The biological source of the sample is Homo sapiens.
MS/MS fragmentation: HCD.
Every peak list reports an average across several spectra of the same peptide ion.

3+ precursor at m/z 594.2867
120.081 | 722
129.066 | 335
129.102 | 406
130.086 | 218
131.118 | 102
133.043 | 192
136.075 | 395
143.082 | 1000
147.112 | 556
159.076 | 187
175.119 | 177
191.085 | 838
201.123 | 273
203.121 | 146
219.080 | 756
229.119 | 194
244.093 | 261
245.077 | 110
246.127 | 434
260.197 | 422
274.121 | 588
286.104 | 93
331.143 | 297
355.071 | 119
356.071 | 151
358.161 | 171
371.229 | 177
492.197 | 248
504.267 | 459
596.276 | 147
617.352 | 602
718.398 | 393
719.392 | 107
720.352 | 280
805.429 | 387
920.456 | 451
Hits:
- SMLC[+57.0215]LGAQDSTLDEIK (prob. 99%)
Modified residues: carbamidomethylation on C4
Elemental formula: C73H125N19O28S2
Intensity explained: 72%
Backbone bonds with an ion: 9 of 15
Protein match: Serpin A12 (SERPINA12, Q8IW75)
Position in protein: 84-99
Protein's organism: Homo sapiens
What each peak is:
ion	m/z
GA internal	129.066
y1-H2O	129.102
y1-NH3	130.086
Imm-C(cam)	133.043
y1	147.112
a2	191.085
LD-CO internal	201.123
b2	219.080
LD internal	229.119
QD internal	244.093
DE internal	245.077
LC[+57.0215]-CO internal	246.127
y2	260.197
LC[+57.0215] internal	274.121
C[+57.0215]LG internal	331.143
LDE internal	358.161
y3-H2O	371.229
b4	492.197
y4	504.267
y5	617.352
y6	718.398
y6+i	719.392
y7	805.429
y8	920.456